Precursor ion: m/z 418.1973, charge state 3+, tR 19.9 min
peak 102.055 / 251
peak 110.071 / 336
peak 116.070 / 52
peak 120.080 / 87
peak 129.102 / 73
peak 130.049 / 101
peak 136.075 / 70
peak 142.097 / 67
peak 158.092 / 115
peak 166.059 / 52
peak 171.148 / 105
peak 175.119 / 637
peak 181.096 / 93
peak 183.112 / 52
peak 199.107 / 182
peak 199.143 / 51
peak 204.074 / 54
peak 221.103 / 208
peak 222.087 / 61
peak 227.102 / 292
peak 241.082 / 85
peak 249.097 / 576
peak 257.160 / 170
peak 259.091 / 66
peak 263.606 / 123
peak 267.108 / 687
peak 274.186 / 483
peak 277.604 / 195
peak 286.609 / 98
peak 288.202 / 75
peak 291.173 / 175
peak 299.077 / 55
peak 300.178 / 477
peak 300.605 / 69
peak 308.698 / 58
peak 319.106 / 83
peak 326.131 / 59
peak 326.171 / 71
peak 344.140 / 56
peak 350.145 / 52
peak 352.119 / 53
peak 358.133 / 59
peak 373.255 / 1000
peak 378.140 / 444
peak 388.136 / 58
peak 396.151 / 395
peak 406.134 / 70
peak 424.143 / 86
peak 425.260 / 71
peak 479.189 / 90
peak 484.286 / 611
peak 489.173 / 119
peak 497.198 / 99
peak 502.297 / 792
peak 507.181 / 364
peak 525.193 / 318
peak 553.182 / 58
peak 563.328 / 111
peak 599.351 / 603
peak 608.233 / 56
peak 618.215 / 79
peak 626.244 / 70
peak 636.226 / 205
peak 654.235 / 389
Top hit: EHEEEPEVVR (0.99)
Mods: none
Elemental formula: C52H81N15O21
Monoisotopic mass: 1251.5731 Da
Precursor error: -2.5 ppm
Matched intensity: 79%
Observed mass: 1251.570 Da
Stretches of unproven order: E1-H2
Interpreted peaks: 373.255 (y3), 502.297 (y4), 267.108 (b2), 175.119 (y1), 484.286 (y4-H2O), 599.351 (y5), 249.097 (b2-H2O), 274.186 (y2), 300.178 (y5^2+), 378.140 (b3-H2O), 396.151 (b3), 654.235 (b5), 507.181 (b4-H2O), 110.071 (immonium H), 525.193 (b4), 227.102 (int EP), 102.055 (a1), 636.226 (b5-H2O), 199.107 (int EP-CO), 291.173 (y5-H2O^2+), 257.160 (y2-NH3), 158.092 (y1-NH3), 171.148 (int VV-CO), 497.198 (a4), 241.082 (int EE-H2O), 326.171 (int PEV), 626.244 (a5), 259.091 (int EE), 388.136 (int EEE), 199.143 (int VV)

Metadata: Fragmentation = HCD. Origin: chemical peptide synthesis.